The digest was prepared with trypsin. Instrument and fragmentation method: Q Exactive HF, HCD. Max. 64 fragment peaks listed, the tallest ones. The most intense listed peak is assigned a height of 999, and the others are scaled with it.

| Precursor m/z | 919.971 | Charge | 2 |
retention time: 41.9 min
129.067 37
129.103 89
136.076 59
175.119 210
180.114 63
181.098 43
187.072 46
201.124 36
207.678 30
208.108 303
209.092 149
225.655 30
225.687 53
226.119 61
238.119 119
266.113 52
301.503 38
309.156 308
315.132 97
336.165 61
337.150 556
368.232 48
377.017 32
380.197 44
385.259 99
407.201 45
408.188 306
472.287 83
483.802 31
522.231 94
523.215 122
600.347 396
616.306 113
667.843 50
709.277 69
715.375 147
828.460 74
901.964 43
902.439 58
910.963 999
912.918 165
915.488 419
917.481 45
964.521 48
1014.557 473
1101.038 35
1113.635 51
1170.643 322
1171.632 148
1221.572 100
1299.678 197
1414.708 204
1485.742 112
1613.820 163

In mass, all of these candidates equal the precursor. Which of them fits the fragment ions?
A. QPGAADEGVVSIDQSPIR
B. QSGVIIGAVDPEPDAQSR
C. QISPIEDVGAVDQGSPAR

Option A. The matched b and y ions number 15 for A, 1 for B and 1 for C.

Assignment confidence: 99%
Annotation: 129.067 [internal GA]; 175.119 [y1]; 187.072 [internal AD]; 201.124 [internal SI]; 208.108 [b2-H2O]; 209.092 [b2-NH3]; 226.119 [b2]; 266.113 [b3-NH3]; 315.132 [internal GAAD]; 336.165 [b4-H2O]; 337.150 [b4-NH3]; 368.232 [y3-NH3]; 385.259 [y3]; 407.201 [b5-H2O]; 408.188 [b5-NH3]; 472.287 [y4]; 522.231 [b6-H2O]; 523.215 [b6-NH3]; 600.347 [y5]; 709.277 [b8-NH3]; 715.375 [y6]; 828.460 [y7]; 910.963 [precursor-H2O(2+)]; 915.488 [y8]; 1014.557 [y9]; 1113.635 [y10]; 1170.643 [y11]; 1221.572 [b13-H2O]; 1299.678 [y12]; 1414.708 [y13]; 1485.742 [y14]; 1613.820 [y16]